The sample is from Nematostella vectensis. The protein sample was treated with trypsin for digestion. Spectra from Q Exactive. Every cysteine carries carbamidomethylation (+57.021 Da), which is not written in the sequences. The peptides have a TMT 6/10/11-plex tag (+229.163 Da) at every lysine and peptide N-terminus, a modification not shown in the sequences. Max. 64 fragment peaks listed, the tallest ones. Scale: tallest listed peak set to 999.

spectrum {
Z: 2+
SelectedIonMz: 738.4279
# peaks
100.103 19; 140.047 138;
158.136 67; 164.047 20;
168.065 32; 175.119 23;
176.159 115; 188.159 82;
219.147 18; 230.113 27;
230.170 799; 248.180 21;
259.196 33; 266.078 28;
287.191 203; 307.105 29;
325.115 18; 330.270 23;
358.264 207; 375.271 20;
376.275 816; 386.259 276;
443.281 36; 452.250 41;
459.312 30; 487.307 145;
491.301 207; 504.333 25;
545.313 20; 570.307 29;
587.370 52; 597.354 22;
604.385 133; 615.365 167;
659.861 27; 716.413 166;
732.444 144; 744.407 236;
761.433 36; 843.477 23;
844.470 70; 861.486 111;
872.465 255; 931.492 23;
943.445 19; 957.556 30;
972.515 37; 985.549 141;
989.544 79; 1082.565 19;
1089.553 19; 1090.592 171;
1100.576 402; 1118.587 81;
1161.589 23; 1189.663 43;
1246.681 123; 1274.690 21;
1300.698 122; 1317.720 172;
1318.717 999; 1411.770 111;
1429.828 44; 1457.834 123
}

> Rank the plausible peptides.
GVTQEQIDK
Probability: 0.99
Also possible: none

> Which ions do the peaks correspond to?
230.11 → int TQ
230.17 → whole tag
259.20 → a1
287.19 → b1
358.26 → a2
376.28 → y1
386.26 → b2
459.31 → a3
487.31 → b3
491.30 → y2
587.37 → a4
597.35 → b4-H2O
604.39 → y3
615.37 → b4
716.41 → a5
732.44 → y4
744.41 → b5
843.48 → y5-H2O
844.47 → a6
861.49 → y5
872.47 → b6
957.56 → a7
972.52 → y6-NH3
985.55 → b7
989.54 → y6
1082.57 → b8-H2O
1090.59 → y7
1100.58 → b8
1189.66 → y8

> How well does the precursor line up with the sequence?
Against the calculated m/z of 738.4271, the error is +1.0 ppm.

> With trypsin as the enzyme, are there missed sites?
No site was missed.